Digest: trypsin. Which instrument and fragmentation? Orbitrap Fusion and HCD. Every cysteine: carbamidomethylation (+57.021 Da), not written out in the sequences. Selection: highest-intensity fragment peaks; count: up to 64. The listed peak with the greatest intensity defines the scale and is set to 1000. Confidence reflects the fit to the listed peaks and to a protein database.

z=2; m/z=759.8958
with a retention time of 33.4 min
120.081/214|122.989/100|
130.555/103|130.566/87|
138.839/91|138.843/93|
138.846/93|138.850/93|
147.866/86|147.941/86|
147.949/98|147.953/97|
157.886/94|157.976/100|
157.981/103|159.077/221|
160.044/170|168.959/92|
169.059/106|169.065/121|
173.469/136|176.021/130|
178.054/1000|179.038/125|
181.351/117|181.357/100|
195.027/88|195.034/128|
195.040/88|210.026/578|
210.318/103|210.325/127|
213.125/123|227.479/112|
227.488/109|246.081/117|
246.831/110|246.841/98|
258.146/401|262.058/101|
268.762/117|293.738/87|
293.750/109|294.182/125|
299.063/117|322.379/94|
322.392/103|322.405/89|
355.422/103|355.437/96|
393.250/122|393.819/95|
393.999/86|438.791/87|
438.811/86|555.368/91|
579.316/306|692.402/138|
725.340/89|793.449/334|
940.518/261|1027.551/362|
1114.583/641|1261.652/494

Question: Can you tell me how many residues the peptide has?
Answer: 14 residues.

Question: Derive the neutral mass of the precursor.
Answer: The value is 1517.777 Da, the product of (m/z − 1.00728) and 2.

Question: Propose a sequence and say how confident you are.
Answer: TGVFSSFTIGEVFK
Probability correct: 0.99

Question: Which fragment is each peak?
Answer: immonium F = 120.081, b2 = 159.077, b3 = 258.146, y2 = 294.182, y3 = 393.250, y5 = 579.316, y6 = 692.402, y7 = 793.449, y8 = 940.518, y9 = 1027.551, y10 = 1114.583, y11 = 1261.652

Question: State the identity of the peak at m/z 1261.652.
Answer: Assignment for m/z 1261.652: y11, i.e. the last 11 residues (FSSFTIGEVFK), charge 1+.

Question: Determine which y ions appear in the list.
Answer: y2, y3, y5, y6, y7, y8, y9, y10 and y11.

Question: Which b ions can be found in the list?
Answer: b2 and b3.

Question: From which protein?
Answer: Putative methyl-accepting chemotaxis protein (KsCSTR_43730, A0A6G7GWM3, Kuenenia stuttgartiensis), residues 139 to 152.